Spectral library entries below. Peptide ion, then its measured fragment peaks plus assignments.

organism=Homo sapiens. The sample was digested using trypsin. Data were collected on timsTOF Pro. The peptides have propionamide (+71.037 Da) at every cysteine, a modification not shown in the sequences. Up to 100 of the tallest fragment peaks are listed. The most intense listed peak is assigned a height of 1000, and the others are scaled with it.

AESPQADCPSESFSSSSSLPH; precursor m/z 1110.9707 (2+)
238.117=68
253.130=245 y2
280.124=61
300.121=56
312.117=89
324.125=75
349.154=78
351.174=95
351.204=146
384.194=176
398.210=86
422.239=129
453.250=145 y4
468.248=802
476.206=69
510.227=73
513.234=153 b5
516.242=60
539.286=77
540.277=194 y5
543.199=57
562.305=66
566.259=86 b6-H2O
584.267=193 b6
592.244=71
593.611=65
600.247=57
627.316=137 y6
645.260=56
661.302=67
681.287=119 b7-H2O
687.343=66
699.291=237 b7
711.340=87
714.332=57 y7
723.364=205
750.825=68
751.825=101
778.859=56
784.409=67
797.379=53
811.593=61
848.440=87
873.346=305 b8
873.411=82
877.367=98
877.881=186
880.200=81
900.905=72
902.983=64
904.452=57
913.651=82
924.927=56
926.778=63
948.434=100 y9
952.501=57
953.506=96
958.402=74 y18-H2O^2+
967.418=269 y18^2+
967.917=362 y18^2+ isotope
979.943=76
983.765=61
1001.514=70
1002.928=68
1010.517=1000
1010.935=400 y19^2+
1010.958=168
1010.978=94
1011.479=136
1013.449=97
1026.505=107
1035.481=242 y10
1051.551=57
1061.914=64
1065.800=53
1068.539=131
1073.805=53
1084.437=59
1085.654=61
1090.881=66
1092.969=61
1102.460=138 precursor-NH3^2+
1103.847=94
1104.045=68
1104.478=186
1113.409=64
1113.508=90
1122.596=66
1142.321=70
1190.517=64
1273.480=63 b12
1348.578=54
1348.606=145 y13
1385.523=56
1498.643=162
1499.627=94
1522.620=83
1522.652=75 y14
1523.654=101 y14 isotope
1593.693=60
Match probability: 99%

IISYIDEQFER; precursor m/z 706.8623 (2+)
197.133=39
199.187=88
223.107=55 SY-CO internal
251.103=40 SY internal
272.160=52
296.199=156 b3-H2O
311.173=64
314.205=49 b3
346.179=67
355.234=104
358.164=46 IDE internal
366.346=39
368.105=30
369.180=39
372.176=32
382.539=31
415.258=36
422.206=55
423.235=64
431.269=56
439.229=51
448.144=32
452.231=39
459.263=137 b4-H2O
460.272=42
477.277=62 b4
490.262=30
493.274=31
502.283=34
519.289=32
525.340=30
533.788=38
538.290=31
556.841=51
562.266=36 y4-NH3
567.315=36
579.290=171 y4
581.302=59
586.303=87
590.355=33 b5
592.281=38
594.270=34
596.379=30
608.259=44
609.832=45
613.383=53
617.337=43
627.295=31
641.305=31 y10-H2O^2+
649.832=31
654.850=46
655.808=50
656.859=39
657.806=34
662.388=32
677.397=37
679.851=33
697.469=31
697.867=47
697.883=98
699.400=56
702.379=39
751.439=41
775.409=46
801.393=83
807.338=34
814.439=47
823.359=868 y6
853.494=41
860.354=36
875.419=48
875.438=48
876.437=78
886.428=33
886.503=99
887.495=31
888.490=46
889.427=33
927.509=40
936.440=579 y7
945.513=236
966.559=34
971.501=62
974.500=59
977.503=104
984.572=187
986.573=56
1019.578=30
1058.591=62
1090.563=30
1099.502=169 y8
1100.503=223 y8 isotope
1101.523=72
1169.593=34
1170.522=37
1171.626=30
1171.677=45
1172.682=89
1186.536=1000 y9
1299.625=115 y10
Match probability: 99%